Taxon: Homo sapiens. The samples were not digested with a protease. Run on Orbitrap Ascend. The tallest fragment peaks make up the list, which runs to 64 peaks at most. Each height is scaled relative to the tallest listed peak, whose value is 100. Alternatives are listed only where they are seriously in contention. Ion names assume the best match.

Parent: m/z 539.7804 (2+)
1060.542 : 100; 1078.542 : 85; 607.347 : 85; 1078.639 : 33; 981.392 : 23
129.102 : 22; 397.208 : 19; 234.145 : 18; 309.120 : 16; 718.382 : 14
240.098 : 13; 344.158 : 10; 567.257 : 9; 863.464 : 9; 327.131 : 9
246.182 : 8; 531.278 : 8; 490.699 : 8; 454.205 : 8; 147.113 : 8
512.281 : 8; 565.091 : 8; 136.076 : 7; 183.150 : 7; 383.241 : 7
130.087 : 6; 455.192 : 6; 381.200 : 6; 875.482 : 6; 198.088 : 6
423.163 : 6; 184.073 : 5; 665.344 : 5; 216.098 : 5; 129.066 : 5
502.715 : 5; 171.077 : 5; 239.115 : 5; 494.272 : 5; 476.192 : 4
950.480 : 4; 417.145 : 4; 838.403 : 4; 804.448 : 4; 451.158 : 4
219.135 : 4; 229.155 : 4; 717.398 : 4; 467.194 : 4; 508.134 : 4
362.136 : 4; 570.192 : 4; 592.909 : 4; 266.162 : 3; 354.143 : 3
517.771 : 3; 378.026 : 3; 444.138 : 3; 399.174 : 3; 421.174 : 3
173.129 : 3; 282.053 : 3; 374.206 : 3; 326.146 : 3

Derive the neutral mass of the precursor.
In daltons, 1077.546, from (m/z − 1.00728) × 2.

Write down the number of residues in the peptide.
A total of 9 residues.

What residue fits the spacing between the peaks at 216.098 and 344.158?
The interval measures 128.060 and matches glutamine (Q), residue mass 128.059.

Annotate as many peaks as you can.
ion	m/z
y1	147.11
y2	234.15
y3	397.21
y5	607.35
y7	863.46
b2	216.10
b3	344.16
y1-H2O	129.10
y1-NH3	130.09
y6-H2O	717.40
y6-NH3	718.38
b2-H2O	198.09
b3-H2O	326.15
b3-NH3	327.13
b4-H2O	454.21
b4-NH3	455.19
internal-PIY	374.21
imm Y	136.08

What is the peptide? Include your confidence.
1. QSQQPIYSK: 99%

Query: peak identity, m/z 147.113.
The peak at m/z 147.113 belongs to y1, i.e. the last residue (K), charge 1+.

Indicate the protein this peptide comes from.
Trafficking protein particle complex subunit 10 (TRAPPC10, P48553), residues 996 to 1004.

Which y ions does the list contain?
y1, y2, y3, y5 and y7.